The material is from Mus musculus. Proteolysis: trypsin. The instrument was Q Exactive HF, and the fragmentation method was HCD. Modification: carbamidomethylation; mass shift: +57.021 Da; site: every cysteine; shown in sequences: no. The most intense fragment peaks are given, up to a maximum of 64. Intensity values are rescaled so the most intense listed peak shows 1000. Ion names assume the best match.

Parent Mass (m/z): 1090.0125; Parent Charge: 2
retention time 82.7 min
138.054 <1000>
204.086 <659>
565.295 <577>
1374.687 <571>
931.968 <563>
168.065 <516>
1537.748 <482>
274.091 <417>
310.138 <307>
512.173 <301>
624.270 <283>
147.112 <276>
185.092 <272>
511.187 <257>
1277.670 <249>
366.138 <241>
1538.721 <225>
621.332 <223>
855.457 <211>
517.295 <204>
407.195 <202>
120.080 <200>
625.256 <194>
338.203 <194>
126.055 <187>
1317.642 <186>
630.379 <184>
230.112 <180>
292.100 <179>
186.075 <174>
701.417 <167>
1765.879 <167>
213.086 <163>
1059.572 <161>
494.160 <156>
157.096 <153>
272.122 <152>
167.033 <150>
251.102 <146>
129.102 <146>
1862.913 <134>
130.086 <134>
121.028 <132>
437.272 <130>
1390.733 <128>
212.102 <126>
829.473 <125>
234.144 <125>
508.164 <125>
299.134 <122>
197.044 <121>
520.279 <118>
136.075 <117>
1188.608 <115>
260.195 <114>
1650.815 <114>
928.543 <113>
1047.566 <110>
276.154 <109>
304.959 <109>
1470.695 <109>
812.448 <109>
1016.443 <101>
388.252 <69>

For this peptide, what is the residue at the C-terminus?
Lysine, i.e. K.

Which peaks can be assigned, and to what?
147.112 (y1) | 260.195 (y2) | 388.252 (y3) | 517.295 (y4) | 630.379 (y5) | 701.417 (y6) | 829.473 (y7) | 928.543 (y8) | 1059.572 (y9) | 1188.608 (y10) | 1374.687 (y12) | 1537.748 (y13) | 1650.815 (y14) | 129.102 (y1-H2O) | 130.086 (y1-NH3) | 812.448 (y7-NH3) | 511.187 (b6-H2O) | 512.173 (b6-NH3) | 624.270 (b7-H2O) | 625.256 (b7-NH3) | 136.075 (imm Y)

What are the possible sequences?
* EGGGNNLYGEEMVQALEQLK, 0.99